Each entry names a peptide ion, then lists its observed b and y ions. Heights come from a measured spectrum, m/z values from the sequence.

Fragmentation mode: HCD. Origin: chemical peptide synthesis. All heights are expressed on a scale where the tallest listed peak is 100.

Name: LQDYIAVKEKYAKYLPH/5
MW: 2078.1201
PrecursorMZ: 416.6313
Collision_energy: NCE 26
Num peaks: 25
156.077 16 y1
242.150 12 b2
253.130 16 y2
265.142 1 y4(2+)
329.190 2 y5(2+)
357.177 29 b3
364.708 2 y6(2+)
366.214 3 y3
426.240 10 y10(3+)
446.240 3 y7(2+)
459.263 20 y11(3+)
482.942 100 y12(3+)
510.287 3 y8(2+)
520.240 15 b4
520.636 11 y13(3+)
529.277 5 y4
574.809 8 y9(2+)
574.991 2 y14(3+)
613.333 1 y15(3+)
638.856 24 y10(2+)
657.372 2 y5
688.390 3 y11(2+)
723.909 2 y12(2+)
728.409 2 y6
891.472 1 y7

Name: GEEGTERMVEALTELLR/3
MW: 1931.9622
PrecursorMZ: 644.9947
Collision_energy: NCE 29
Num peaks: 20
175.119 11 y1
288.203 11 y2
401.287 13 y3
445.687 20 b8(2+)
495.221 21 b9(2+)
530.330 26 y4
559.743 36 b10(2+)
595.261 15 b11(2+)
631.377 79 y5
702.327 5 b13(2+)
744.461 46 y6
759.327 75 b7
815.499 53 y7
890.367 100 b8
944.541 73 y8
989.436 35 b9
1043.609 12 y9
1118.478 19 b10
1189.515 28 b11
1302.599 5 b12

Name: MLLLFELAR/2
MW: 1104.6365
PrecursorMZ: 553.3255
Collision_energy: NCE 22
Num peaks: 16
175.119 5 y1
245.132 88 b2
246.156 5 y2
318.179 1 y5(2+)
358.216 60 b3
431.263 17 y7(2+)
471.300 19 b4
487.805 4 y8(2+)
488.283 21 y4
618.368 6 b5
635.351 88 y5
747.411 3 b6
748.435 72 y6
860.495 2 b7
861.519 100 y7
974.603 11 y8

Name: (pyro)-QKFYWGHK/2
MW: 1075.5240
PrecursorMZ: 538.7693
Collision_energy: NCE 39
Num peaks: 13
147.113 27 y1
240.134 100 b2
284.172 58 y2
341.193 74 y3
345.672 1 y5(2+)
387.203 65 b3
527.273 68 y4
550.266 12 b4
690.336 43 y5
736.345 2 b5
793.367 4 b6
837.404 27 y6
930.426 2 b7

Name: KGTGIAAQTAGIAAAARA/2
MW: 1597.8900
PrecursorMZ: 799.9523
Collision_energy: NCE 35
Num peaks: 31
186.124 21 b2
246.156 7 y2
287.171 12 b3
317.193 8 y3
344.193 13 b4
388.230 12 y4
457.277 32 b5
459.267 15 y5
478.762 3 b11(2+)
528.314 21 b6
530.305 25 y6
535.304 3 b12(2+)
570.822 4 b13(2+)
599.351 14 b7
643.389 6 y7
700.410 41 y8
727.410 11 b8
755.428 11 b17(2+)
771.447 44 y9
828.457 10 b9
872.495 71 y10
899.495 5 b10
956.516 8 b11
1000.553 63 y11
1069.600 4 b12
1071.591 87 y12
1142.628 100 y13
1255.712 11 y14
1312.733 11 y15
1413.781 3 y16
1470.802 13 y17

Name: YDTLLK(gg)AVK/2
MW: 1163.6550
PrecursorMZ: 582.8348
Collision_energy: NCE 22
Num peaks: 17
147.113 45 y1
246.181 21 y2
279.098 71 b2
317.218 26 y3
380.145 38 b3
443.790 42 y7(2+)
493.229 13 b4
501.303 10 y8(2+)
559.356 66 y4
606.313 15 b5
672.440 84 y5
785.524 39 y6
848.451 20 b6
886.572 100 y7
919.488 15 b7
1001.599 36 y8
1018.557 45 b8

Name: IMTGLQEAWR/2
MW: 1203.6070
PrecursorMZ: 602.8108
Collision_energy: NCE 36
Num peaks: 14
175.119 20 y1
245.132 15 b2
345.172 2 y5(2+)
346.180 2 b3
361.198 6 y2
401.714 1 y6(2+)
403.201 3 b4
432.235 20 y3
561.278 20 y4
689.337 36 y5
802.421 11 y6
859.442 46 y7
960.490 100 y8
1091.530 21 y9

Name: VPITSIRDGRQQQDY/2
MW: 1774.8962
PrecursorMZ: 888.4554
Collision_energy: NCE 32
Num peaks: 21
182.081 2 y1
197.128 11 b2
297.108 2 y2
310.213 3 b3
411.260 3 b4
425.167 2 y3
548.317 4 b10(2+)
612.346 3 b11(2+)
639.813 2 y10(2+)
676.376 4 b12(2+)
683.329 1 y11(2+)
733.853 2 y12(2+)
740.405 7 b13(2+)
767.477 4 b7
790.395 2 y13(2+)
797.918 100 b14(2+)
838.921 9 y14(2+)
882.504 23 b8
894.406 25 y7
1009.433 5 y8
1095.627 2 b10

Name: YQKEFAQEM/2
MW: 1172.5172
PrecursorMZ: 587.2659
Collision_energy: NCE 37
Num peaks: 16
150.058 100 y1
275.137 2 b4(2+)
279.101 7 y2
292.129 45 b2
348.671 2 b5(2+)
384.190 6 b6(2+)
407.159 3 y3
420.224 5 b3
549.267 26 b4
625.265 6 y5
696.335 13 b5
754.308 2 y6
767.372 14 b6
882.403 15 y7
895.431 5 b7
1010.461 2 y8

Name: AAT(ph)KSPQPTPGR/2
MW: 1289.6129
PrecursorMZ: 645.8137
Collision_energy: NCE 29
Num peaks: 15
143.081 3 b2
175.119 2 y1
324.096 2 b3
329.193 18 y3
376.706 5 y7(2+)
430.241 2 y4
452.190 12 b4
484.270 15 y9(2+)
527.294 29 y5
539.223 19 b5
655.352 4 y6
752.405 100 y7
764.334 2 b7
839.437 72 y8
967.532 5 y9

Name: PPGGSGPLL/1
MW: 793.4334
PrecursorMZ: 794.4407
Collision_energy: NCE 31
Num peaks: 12
195.113 4 b2
252.134 7 b3
309.156 17 b4
342.239 23 y3
396.188 24 b5
399.260 10 y4
453.209 24 b6
486.292 4 y5
543.314 6 y6
600.335 11 y7
663.346 33 b8
697.388 100 y8

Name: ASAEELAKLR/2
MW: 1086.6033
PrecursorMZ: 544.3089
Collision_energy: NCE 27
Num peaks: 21
159.076 21 b2
175.119 15 y1
230.114 7 b3
288.203 16 y2
300.713 1 y5(2+)
359.156 14 b4
365.235 9 y6(2+)
416.298 22 y3
429.756 23 y7(2+)
465.274 100 y8(2+)
487.335 50 y4
488.199 12 b5
508.790 86 y9(2+)
600.419 47 y5
601.283 9 b6
672.320 5 b7
729.462 50 y6
858.504 33 y7
913.499 5 b9
929.541 24 y8
1016.573 3 y9

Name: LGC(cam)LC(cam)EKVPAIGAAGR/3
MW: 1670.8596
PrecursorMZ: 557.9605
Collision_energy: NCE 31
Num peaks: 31
171.113 7 b2
175.119 6 y1
232.140 2 y2
272.664 3 y6(2+)
303.178 6 y3
331.143 20 b3
356.709 41 y8(2+)
374.215 11 y4
406.243 1 y9(2+)
431.236 87 y5
444.228 4 b4
470.290 1 y10(2+)
480.736 3 b8(2+)
529.262 3 b9(2+)
544.320 47 y6
564.781 3 b10(2+)
604.258 3 b5
614.827 14 y12(2+)
615.357 31 y7
671.369 9 y13(2+)
712.410 100 y8
733.301 7 b6
751.384 9 y14(2+)
779.895 28 y15(2+)
811.478 8 y9
861.396 12 b7
939.573 4 y10
960.464 23 b8
1068.616 3 y11
1128.554 8 b10
1228.647 2 y12